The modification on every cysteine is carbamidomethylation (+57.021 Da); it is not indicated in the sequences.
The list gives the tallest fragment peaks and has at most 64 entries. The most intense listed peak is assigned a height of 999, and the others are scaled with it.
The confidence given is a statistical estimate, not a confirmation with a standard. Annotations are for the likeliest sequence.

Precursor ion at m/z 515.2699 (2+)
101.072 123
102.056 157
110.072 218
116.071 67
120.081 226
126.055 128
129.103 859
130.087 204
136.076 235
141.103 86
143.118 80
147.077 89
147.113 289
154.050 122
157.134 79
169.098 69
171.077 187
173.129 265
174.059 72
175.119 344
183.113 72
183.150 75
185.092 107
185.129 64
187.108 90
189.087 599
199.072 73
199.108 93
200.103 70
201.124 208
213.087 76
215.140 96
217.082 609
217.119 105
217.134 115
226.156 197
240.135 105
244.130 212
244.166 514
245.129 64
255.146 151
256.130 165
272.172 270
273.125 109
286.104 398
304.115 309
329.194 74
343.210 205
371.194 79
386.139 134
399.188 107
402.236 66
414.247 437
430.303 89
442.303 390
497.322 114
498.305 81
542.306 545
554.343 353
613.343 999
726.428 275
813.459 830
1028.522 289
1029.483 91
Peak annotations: {"y1 +R": 175.12, "y2 +P": 272.17, "y3 +A": 343.21, "y4 +A": 414.25, "y5 +Q": 542.31, "y6 +A": 613.34, "y7 +L": 726.43, "y8 +S": 813.46, "b2 +SE": 217.08, "b3 +S": 304.12, "y2-NH3": 255.15, "b2-H2O": 199.07, "b3-H2O": 286.10, "b4-H2O": 399.19, "a2": 189.09, "AP-CO internal": 141.10, "LA-CO internal": 157.13, "AP internal": 169.10, "SL-CO internal": 173.13, "SL-H2O internal": 183.11, "LA internal": 185.13, "AQ internal": 200.10, "SL internal": 201.12, "AAP internal": 240.14, "imm(Q)": 101.07, "imm(E)": 102.06}
Matches:
* SESLAQAAPR	firm, 99%
Modifications: none
Calculated monoisotopic mass: 1028.5251 Da
Explained intensity: 53%
Backbone bonds with an ion: 8 of 9
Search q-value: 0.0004
Protein match: ATP-dependent RNA helicase DDX24 (Ddx24, Q9ESV0)
Species: Mus musculus
Observed mass: 1028.525 Da
Order not shown by the fragments: S1-E2

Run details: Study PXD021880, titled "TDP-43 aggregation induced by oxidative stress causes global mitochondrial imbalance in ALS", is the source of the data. Organism: Mus musculus. Peptides were generated by digestion with trypsin. Instrument of acquisition: Q Exactive HF. Processing: isotope clusters collapsed and converted to charge 1; other peaks left as measured.